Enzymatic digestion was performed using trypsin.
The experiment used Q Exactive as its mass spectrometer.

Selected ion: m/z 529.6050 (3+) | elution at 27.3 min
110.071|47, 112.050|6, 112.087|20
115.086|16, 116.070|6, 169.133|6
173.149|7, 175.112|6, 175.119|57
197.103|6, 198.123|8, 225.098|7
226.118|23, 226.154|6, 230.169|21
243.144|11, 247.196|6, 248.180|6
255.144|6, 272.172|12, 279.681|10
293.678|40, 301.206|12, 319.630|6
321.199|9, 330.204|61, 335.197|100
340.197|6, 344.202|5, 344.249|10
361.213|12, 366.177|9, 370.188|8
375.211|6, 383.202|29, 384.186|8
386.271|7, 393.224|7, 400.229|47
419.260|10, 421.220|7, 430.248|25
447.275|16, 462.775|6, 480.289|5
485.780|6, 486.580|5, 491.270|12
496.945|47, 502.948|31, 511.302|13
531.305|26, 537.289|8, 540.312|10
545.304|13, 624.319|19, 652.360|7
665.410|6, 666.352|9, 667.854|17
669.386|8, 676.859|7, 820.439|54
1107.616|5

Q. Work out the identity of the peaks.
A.
ion	m/z
y1 +R	175.119
y3 +PQ	400.229
y4 +H	537.289
y5 +S	624.319
y7 +PV	820.439
b1 +[+229.1629]-A	301.206
b2 +E	430.248
b3^2 +R	293.678
b4^2 +T[+79.9663]	384.186
y3-NH3	383.202
b4-H3PO4	669.386
b4-H3PO4^2	335.197
b8-H3PO4^2	545.304
prec-H3PO4^3	496.945
internal SH-CO	197.103
internal PQ-CO	198.123
internal SH	225.098
internal PQ	226.118
internal PVSH	421.220
imm H	110.071
imm R-NH3	112.087
cleaved tag	230.169

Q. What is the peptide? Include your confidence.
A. [+229.1629]-AERT[+79.9663]PVSHPQR (confidence 99%)

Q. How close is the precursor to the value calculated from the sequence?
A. Calc. m/z 529.6049, error +0.2 ppm.

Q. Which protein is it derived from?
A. Uncharacterized protein KIAA1671 (KIAA1671, Q9BY89), residues 1710 to 1720.

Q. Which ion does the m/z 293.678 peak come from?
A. The peak at m/z 293.678 is assigned to b3^2, which represents the first 3 residues (AER), charge 2+.